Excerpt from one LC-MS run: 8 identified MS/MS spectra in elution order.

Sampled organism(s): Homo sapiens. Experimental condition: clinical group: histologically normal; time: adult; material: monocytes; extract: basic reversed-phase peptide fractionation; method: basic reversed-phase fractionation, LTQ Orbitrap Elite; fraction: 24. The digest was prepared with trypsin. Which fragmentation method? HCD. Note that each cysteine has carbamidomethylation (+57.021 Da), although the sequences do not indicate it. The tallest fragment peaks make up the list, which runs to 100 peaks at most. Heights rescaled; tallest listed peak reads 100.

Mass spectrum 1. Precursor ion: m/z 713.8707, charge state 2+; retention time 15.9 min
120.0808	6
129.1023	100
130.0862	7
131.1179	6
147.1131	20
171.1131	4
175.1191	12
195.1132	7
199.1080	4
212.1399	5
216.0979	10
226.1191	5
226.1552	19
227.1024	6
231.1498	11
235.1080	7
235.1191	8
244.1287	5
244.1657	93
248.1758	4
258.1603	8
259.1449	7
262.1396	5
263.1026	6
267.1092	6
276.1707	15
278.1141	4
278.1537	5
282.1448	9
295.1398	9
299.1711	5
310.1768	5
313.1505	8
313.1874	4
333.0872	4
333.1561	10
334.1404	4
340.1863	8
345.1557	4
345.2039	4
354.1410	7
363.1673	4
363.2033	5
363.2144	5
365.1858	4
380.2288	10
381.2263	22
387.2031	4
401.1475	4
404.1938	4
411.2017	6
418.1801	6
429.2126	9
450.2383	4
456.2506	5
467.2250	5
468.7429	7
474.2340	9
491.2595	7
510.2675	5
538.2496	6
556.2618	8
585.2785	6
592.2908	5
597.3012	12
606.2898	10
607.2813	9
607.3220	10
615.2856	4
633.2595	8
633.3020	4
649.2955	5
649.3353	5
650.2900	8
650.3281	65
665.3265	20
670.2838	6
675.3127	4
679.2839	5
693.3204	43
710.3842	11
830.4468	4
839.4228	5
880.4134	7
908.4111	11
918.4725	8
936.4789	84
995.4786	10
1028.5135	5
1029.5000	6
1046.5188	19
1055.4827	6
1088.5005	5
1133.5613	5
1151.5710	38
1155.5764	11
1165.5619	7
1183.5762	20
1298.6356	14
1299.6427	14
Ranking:
#1 KFSQPELSEHPK: high, 99%
Peaks accounted for: 120.0808 is imm. F, 129.1023 is y1-H2O, 130.0862 is y1-NH3, 147.1131 is y1, 199.1080 is internal PE-CO, 216.0979 is internal SQ, 226.1191 is internal QP, 226.1552 is y2-H2O, 227.1024 is internal PE, 235.1080 is internal FS, 235.1191 is internal HP, 244.1657 is y2, 248.1758 is a2, 258.1603 is b2-H2O, 259.1449 is b2-NH3, 267.1092 is internal EH, 276.1707 is b2, 295.1398 is internal SQP-H2O, 313.1505 is internal SQP, 340.1863 is internal PEL, 345.1557 is internal FSQ-H2O, 354.1410 is internal SEH, 363.1673 is internal FSQ, 363.2033 is b3, 363.2144 is y3-H2O, 381.2263 is y3, 450.2383 is b8-H2O²⁺, 467.2250 is internal LSEH, 468.7429 is y8²⁺, 474.2340 is b4-NH3, 491.2595 is b4, 510.2675 is y4, 556.2618 is internal PELSE, 592.2908 is b10²⁺, 597.3012 is y5, 693.3204 is internal PELSEH, 710.3842 is y6, 830.4468 is b7, 839.4228 is y7, 918.4725 is y8-H2O, 936.4789 is y8, 1028.5135 is b9-H2O, 1046.5188 is b9, 1133.5613 is y10-H2O, 1151.5710 is y10, 1155.5764 is a10, 1165.5619 is b10-H2O, 1183.5762 is b10, 1298.6356 is y11, 1299.6427 is y11 isotope

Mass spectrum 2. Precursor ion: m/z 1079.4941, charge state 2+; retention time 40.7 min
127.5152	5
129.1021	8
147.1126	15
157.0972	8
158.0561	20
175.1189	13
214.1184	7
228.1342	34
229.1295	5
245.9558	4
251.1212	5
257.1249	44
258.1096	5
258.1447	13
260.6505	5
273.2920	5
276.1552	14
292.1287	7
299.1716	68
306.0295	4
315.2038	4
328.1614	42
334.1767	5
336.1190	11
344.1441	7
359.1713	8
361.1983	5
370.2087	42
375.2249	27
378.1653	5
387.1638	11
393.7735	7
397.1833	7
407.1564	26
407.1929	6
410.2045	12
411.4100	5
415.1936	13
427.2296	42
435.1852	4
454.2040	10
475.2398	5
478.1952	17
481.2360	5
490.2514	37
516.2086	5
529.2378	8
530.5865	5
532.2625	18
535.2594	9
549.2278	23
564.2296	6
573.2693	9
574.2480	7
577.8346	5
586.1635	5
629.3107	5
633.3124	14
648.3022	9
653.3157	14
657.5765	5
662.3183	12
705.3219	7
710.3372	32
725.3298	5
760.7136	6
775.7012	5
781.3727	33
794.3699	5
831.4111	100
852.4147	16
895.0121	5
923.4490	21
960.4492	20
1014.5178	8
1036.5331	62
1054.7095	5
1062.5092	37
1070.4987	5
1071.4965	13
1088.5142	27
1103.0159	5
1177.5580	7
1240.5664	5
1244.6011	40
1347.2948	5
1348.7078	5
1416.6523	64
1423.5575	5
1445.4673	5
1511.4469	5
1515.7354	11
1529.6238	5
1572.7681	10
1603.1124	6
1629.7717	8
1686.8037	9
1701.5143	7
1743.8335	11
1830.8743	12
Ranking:
#1 [+43.0058]-NVASGGGGVGDGVQEPTTGNWR: fairly high, 90%
Peaks accounted for: 158.0561 is b1, 175.1189 is y1, 214.1184 is internal GGV, 229.1295 is a2, 257.1249 is b2, 258.1447 is internal VAS, 328.1614 is b3, 361.1983 is y2, 397.1833 is b4-H2O, 415.1936 is b4, 454.2040 is b5-H2O, 475.2398 is y3, 529.2378 is b6, 532.2625 is y4, 633.3124 is y5, 725.3298 is b9-NH3, 831.4111 is y7, 960.4492 is y8, 1070.4987 is b13, 1071.4965 is y9-NH3, 1088.5142 is y9, 1244.6011 is y11, 1416.6523 is y13, 1515.7354 is y14, 1629.7717 is y16, 1686.8037 is y17

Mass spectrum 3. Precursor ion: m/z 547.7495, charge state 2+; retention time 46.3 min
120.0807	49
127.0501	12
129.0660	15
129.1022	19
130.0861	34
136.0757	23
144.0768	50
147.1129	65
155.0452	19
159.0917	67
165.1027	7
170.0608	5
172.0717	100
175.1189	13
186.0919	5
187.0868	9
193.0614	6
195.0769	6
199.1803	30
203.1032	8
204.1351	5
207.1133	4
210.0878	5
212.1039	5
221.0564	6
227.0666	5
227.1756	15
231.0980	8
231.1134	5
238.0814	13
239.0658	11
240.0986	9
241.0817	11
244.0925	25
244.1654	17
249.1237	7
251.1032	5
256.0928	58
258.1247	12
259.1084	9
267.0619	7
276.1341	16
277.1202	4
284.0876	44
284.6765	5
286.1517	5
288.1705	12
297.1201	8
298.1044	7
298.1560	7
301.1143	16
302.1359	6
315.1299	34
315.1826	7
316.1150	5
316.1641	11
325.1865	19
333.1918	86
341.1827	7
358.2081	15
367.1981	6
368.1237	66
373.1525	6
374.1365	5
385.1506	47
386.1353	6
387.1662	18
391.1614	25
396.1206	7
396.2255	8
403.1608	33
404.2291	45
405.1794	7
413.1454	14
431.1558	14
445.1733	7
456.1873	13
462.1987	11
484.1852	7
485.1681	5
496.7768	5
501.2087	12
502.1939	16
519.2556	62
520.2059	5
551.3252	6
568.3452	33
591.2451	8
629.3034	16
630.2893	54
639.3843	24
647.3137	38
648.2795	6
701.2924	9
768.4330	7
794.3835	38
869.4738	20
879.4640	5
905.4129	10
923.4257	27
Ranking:
#1 [+43.0058]-QEFQDAWK: high, 99%
Peaks accounted for: 120.0807 is imm. F, 129.1022 is y1-H2O, 130.0861 is y1-NH3, 144.0768 is a1, 147.1129 is y1, 159.0917 is imm. W, 172.0717 is b1, 244.0925 is internal QD, 249.1237 is internal EF-CO, 258.1247 is internal AW, 259.1084 is internal EF-H2O, 276.1341 is internal FQ, 277.1202 is internal EF, 284.0876 is b2-NH3, 301.1143 is b2, 315.1299 is internal QDA, 315.1826 is y2-H2O, 316.1641 is y2-NH3, 333.1918 is y2, 373.1525 is internal DAW, 387.1662 is internal EFQ-H2O, 391.1614 is internal FQD, 404.2291 is y3, 405.1794 is internal EFQ, 431.1558 is b3-NH3, 462.1987 is internal FQDA, 501.2087 is internal QDAW, 519.2556 is y4, 520.2059 is internal EFQD, 629.3034 is y5-H2O, 630.2893 is y5-NH3, 647.3137 is y5, 794.3835 is y6, 905.4129 is y7-H2O, 923.4257 is y7

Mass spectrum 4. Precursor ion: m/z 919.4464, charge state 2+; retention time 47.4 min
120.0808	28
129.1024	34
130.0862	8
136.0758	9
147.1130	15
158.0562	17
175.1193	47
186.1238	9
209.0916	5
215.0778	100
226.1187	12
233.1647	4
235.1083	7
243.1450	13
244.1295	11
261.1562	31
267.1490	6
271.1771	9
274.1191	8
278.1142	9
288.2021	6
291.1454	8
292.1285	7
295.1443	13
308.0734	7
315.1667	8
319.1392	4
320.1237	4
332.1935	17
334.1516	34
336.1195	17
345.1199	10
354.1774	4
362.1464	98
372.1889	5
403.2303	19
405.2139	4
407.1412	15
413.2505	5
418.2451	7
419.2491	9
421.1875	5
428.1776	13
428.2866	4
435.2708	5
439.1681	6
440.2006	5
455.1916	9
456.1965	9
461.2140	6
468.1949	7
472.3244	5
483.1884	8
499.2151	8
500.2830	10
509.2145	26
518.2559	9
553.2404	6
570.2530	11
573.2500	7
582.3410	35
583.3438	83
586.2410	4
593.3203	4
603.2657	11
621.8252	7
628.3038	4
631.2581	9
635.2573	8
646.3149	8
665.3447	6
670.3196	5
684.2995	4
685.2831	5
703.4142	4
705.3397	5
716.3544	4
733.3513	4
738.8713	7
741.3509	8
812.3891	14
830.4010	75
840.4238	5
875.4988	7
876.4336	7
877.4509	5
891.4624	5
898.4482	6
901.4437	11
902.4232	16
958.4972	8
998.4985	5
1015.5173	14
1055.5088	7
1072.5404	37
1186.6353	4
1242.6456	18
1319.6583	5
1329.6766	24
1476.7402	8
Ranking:
#1 [+43.0058]-GGGFFSGLGGKPSQDAANK: high, 99%
Peaks accounted for: 120.0808 is imm. F, 129.1024 is y1-H2O, 130.0862 is y1-NH3, 147.1130 is y1, 158.0562 is b2, 186.1238 is internal GK, 215.0778 is b3, 235.1083 is internal FS, 243.1450 is y2-H2O, 244.1295 is y2-NH3, 261.1562 is y2, 267.1490 is internal FF-CO, 274.1191 is internal FSG-H2O, 292.1285 is internal FSG, 295.1443 is internal FF, 315.1667 is y3-NH3, 332.1935 is y3, 334.1516 is a4, 362.1464 is b4, 403.2303 is y4, 405.2139 is internal FSGL, 428.1776 is internal PSQD, 499.2151 is internal PSQDA, 509.2145 is b5, 518.2559 is y5, 570.2530 is internal PSQDAA, 593.3203 is y12²⁺, 621.8252 is y13²⁺, 628.3038 is y6-H2O, 635.2573 is b7-H2O, 646.3149 is y6, 665.3447 is y14²⁺, 733.3513 is y7, 738.8713 is y15²⁺, 812.3891 is y8-H2O, 830.4010 is y8, 958.4972 is y9, 998.4985 is y10-NH3, 1015.5173 is y10, 1055.5088 is y11-NH3, 1072.5404 is y11, 1242.6456 is y13, 1329.6766 is y14, 1476.7402 is y15

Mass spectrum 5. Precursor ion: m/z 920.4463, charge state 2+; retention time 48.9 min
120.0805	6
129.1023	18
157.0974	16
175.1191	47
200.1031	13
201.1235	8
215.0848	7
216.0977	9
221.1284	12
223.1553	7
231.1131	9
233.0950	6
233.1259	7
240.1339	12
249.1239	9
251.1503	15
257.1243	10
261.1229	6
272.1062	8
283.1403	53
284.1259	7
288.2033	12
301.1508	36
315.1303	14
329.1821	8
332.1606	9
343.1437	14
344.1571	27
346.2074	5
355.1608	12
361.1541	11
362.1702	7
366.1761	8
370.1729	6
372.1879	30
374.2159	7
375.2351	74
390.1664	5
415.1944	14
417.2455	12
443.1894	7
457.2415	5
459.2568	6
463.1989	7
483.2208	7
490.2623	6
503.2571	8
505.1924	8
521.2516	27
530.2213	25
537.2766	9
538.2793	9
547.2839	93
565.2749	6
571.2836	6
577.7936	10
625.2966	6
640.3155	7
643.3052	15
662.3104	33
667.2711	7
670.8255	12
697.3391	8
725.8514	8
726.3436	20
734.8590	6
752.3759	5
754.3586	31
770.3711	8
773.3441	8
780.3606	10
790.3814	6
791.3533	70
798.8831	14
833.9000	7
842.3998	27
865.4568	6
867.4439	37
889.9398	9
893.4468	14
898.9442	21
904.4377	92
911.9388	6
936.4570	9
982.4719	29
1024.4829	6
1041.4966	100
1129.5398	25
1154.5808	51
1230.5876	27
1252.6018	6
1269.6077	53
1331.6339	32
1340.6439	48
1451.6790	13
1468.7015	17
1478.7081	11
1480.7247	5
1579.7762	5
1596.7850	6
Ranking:
#1 [+43.0058]-LSGAQADLHIEDGDSIR: high, 99%
Peaks accounted for: 129.1023 is a1, 157.0974 is b1, 175.1191 is y1, 200.1031 is internal AQ, 201.1235 is internal SI, 216.0977 is internal SGA, 223.1553 is internal LH-CO, 251.1503 is internal LH, 257.1243 is internal GAQ, 283.1403 is b3-H2O, 288.2033 is y2, 301.1508 is b3, 315.1303 is internal QAD, 344.1571 is internal SGAQ, 366.1761 is internal DLH, 372.1879 is b4, 375.2351 is y3, 483.2208 is b5-NH3, 490.2623 is y4, 521.2516 is y9²⁺, 547.2839 is y5, 571.2836 is b6, 577.7936 is y10²⁺, 662.3104 is y6, 670.8255 is y12²⁺, 725.8514 is y13-H2O²⁺, 726.3436 is y13-NH3²⁺, 734.8590 is y13²⁺, 770.3711 is y14²⁺, 773.3441 is y7-H2O, 791.3533 is y7, 798.8831 is y15²⁺, 842.3998 is y16²⁺, 904.4377 is y8, 911.9388 is prec-NH3²⁺, 936.4570 is b9, 1041.4966 is y9, 1154.5808 is y10, 1269.6077 is y11, 1340.6439 is y12, 1451.6790 is y13-NH3, 1468.7015 is y13

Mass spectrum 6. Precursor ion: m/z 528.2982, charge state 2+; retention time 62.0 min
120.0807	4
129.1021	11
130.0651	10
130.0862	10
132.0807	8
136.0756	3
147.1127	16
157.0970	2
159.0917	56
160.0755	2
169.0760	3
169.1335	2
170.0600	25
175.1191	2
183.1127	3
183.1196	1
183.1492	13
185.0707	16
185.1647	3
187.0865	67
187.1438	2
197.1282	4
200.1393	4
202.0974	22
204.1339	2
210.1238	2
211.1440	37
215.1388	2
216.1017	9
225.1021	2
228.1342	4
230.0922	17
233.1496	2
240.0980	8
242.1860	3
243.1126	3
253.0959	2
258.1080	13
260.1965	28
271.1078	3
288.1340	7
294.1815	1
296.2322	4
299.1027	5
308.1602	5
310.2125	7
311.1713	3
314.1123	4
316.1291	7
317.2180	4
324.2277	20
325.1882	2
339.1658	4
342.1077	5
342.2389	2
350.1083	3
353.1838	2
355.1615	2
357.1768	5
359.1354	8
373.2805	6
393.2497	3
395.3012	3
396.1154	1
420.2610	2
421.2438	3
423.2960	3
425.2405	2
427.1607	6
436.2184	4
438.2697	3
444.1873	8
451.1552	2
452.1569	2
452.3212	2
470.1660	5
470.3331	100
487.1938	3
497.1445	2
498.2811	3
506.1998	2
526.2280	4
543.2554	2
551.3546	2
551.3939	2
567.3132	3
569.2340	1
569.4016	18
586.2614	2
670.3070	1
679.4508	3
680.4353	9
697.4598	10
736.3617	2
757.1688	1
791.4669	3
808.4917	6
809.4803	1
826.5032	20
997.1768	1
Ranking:
#1 [+43.0058]-WEQVPLIK: high, 99%
Peaks accounted for: 129.1021 is y1-H2O, 130.0862 is y1-NH3, 147.1127 is y1, 159.0917 is imm. W, 169.1335 is internal VP-CO, 183.1492 is internal PL-CO, 197.1282 is internal VP, 200.1393 is internal QV-CO, 202.0974 is a1, 211.1440 is internal PL, 228.1342 is internal QV, 230.0922 is b1, 240.0980 is internal EQ-H2O, 242.1860 is y2-H2O, 258.1080 is internal EQ, 260.1965 is y2, 310.2125 is internal VPL, 324.2277 is internal PLI, 325.1882 is internal QVP, 339.1658 is internal EQV-H2O, 357.1768 is internal EQV, 359.1354 is b2, 373.2805 is y3, 423.2960 is internal VPLI, 438.2697 is internal QVPL, 452.3212 is y4-H2O, 470.1660 is b3-NH3, 470.3331 is y4, 487.1938 is b3, 569.2340 is b4-NH3, 569.4016 is y5, 586.2614 is b4, 680.4353 is y6-NH3, 697.4598 is y6, 808.4917 is y7-H2O, 809.4803 is y7-NH3, 826.5032 is y7

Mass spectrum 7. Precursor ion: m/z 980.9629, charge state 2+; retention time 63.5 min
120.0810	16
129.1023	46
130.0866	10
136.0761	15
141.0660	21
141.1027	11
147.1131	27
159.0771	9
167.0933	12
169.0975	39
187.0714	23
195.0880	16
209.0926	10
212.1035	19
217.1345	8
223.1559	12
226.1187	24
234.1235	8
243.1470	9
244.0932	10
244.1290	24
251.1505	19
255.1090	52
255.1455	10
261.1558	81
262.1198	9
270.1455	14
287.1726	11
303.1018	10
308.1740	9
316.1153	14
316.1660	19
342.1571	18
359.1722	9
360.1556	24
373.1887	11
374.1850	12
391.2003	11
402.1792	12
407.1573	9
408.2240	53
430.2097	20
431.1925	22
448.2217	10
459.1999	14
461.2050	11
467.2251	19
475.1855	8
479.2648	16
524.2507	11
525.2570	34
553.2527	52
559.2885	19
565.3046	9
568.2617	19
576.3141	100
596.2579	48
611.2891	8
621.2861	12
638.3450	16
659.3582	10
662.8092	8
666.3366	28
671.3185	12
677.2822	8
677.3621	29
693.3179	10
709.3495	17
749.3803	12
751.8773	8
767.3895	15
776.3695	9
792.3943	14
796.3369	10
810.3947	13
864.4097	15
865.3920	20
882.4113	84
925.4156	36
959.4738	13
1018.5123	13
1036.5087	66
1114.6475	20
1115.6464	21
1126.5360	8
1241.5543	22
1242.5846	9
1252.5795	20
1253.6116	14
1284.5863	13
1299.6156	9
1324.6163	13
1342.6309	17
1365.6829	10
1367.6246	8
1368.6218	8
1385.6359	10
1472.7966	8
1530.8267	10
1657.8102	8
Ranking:
#1 [+43.0058]-PNFGHLTDPFDTPAFNK: high, 99%
Peaks accounted for: 120.0810 is imm. F, 129.1023 is y1-H2O, 130.0866 is y1-NH3, 141.0660 is b1, 141.1027 is internal PA-CO, 147.1131 is y1, 167.0933 is internal GH-CO, 169.0975 is internal PA, 195.0880 is internal GH, 223.1559 is internal HL-CO, 234.1235 is internal NF-CO, 243.1470 is y2-H2O, 244.1290 is y2-NH3, 251.1505 is internal HL, 255.1090 is b2, 261.1558 is y2, 262.1198 is internal NF, 270.1455 is internal TPA, 308.1740 is internal GHL, 316.1660 is internal PAF, 342.1571 is internal FGH, 360.1556 is internal DPF, 374.1850 is a3, 391.2003 is y3-NH3, 402.1792 is b3, 408.2240 is y3, 430.2097 is internal PAFN, 459.1999 is b4, 461.2050 is internal TDPF, 467.2251 is internal HLTD, 475.1855 is internal DPFD, 479.2648 is y4, 559.2885 is y5-NH3, 568.2617 is a5, 576.3141 is y5, 596.2579 is b5, 659.3582 is y6-H2O, 677.3621 is y6, 693.3179 is b12²⁺, 709.3495 is b6, 751.8773 is y13²⁺, 792.3943 is y7, 810.3947 is b7, 925.4156 is b8, 1018.5123 is y9-H2O, 1036.5087 is y9, 1252.5795 is y11, 1284.5863 is b11, 1365.6829 is y12, 1367.6246 is b12-H2O, 1368.6218 is b12-H2O isotope, 1385.6359 is b12

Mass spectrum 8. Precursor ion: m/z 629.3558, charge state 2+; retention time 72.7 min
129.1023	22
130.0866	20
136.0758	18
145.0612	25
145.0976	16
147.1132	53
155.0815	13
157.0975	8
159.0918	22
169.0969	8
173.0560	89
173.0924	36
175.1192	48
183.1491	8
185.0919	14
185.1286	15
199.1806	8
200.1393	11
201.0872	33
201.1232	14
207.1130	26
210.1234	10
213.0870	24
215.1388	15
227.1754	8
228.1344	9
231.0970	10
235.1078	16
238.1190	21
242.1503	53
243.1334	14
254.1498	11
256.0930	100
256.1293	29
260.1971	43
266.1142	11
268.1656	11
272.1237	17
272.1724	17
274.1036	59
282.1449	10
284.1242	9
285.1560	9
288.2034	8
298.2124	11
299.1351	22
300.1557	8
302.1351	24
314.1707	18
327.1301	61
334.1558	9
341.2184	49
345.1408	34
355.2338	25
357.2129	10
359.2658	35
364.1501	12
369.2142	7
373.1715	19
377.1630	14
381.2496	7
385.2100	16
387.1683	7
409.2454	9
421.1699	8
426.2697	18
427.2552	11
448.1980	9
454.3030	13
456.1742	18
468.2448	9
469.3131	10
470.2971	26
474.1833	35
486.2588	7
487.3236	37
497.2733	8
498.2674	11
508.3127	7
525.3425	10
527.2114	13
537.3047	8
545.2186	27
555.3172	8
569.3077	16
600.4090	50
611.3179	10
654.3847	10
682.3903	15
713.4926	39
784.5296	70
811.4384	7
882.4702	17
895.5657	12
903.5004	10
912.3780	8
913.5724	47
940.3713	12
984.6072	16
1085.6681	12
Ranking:
#1 [+43.0058]-ETAEALLQVLK: high, 99%
Peaks accounted for: 129.1023 is y1-H2O, 130.0866 is y1-NH3, 145.0612 is a1, 145.0976 is internal TA-CO, 147.1132 is y1, 155.0815 is internal TA-H2O, 173.0560 is b1, 173.0924 is internal TA, 185.1286 is internal AL, 199.1806 is internal LL-CO, 200.1393 is internal QV-CO, 201.0872 is internal AE, 227.1754 is internal LL, 228.1344 is internal QV, 242.1503 is internal LQ, 256.0930 is b2-H2O, 260.1971 is y2, 272.1237 is internal AEA, 274.1036 is b2, 284.1242 is internal TAE-H2O, 298.2124 is internal ALL, 302.1351 is internal TAE, 314.1707 is internal EAL, 327.1301 is b3-H2O, 341.2184 is internal LQV, 345.1408 is b3, 355.2338 is internal LLQ, 359.2658 is y3, 373.1715 is internal TAEA, 385.2100 is internal AEAL, 426.2697 is internal ALLQ, 427.2552 is internal EALL, 454.3030 is internal LLQV, 456.1742 is b4-H2O, 469.3131 is y4-H2O, 470.2971 is y4-NH3, 474.1833 is b4, 487.3236 is y4, 527.2114 is b5-H2O, 545.2186 is b5, 600.4090 is y5, 713.4926 is y6, 784.5296 is y7, 895.5657 is y8-H2O, 913.5724 is y8, 984.6072 is y9